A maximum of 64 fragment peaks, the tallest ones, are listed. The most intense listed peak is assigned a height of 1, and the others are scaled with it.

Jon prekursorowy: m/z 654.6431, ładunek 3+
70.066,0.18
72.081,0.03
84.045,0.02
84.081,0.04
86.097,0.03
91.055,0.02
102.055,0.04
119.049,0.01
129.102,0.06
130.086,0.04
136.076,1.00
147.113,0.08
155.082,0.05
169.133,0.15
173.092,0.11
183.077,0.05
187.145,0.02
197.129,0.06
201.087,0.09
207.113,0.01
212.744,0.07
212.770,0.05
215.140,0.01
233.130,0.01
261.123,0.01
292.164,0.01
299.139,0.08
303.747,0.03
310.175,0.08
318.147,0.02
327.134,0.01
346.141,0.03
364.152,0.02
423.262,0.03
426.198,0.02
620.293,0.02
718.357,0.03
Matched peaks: 70.066 immonium P; 72.081 immonium V; 84.045 immonium E-H2O; 84.081 immonium K-NH3; 86.097 immonium L/I; 102.055 a1; 129.102 y1-H2O; 130.086 y1-NH3; 136.076 immonium Y; 147.113 y1; 169.133 int PV-CO; 173.092 a2; 183.077 b2-H2O; 197.129 int PV; 201.087 b2; 233.130 int YP-CO; 261.123 int YP; 292.164 y2-H2O; 299.139 int YY-CO; 310.175 y2; 327.134 int YY; 346.141 b3-H2O; 364.152 b3; 423.262 y3; 426.198 int PVND; 620.293 y10^2; 718.357 y12^2
Best candidate: EAYYPVNDDKNTELYK, probability 0.90
Mods: none
Molecular formula: C88H128N20O31
Cleavages seen: 7 of 15
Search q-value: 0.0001
Neutral mass: 1960.907 Da

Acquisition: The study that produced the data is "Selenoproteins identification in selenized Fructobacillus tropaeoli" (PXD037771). Source organism: Fructobacillus tropaeoli. The sample: strain: CRL 2034; material: cell-free extract; medium: MRSf; time: 24 h growth; extract: size-exclusion chromatography selenium peak fraction, trypsin digest. Enzyme used for proteolysis: trypsin. Mass spectrometer Q Exactive HF, fragmentation HCD.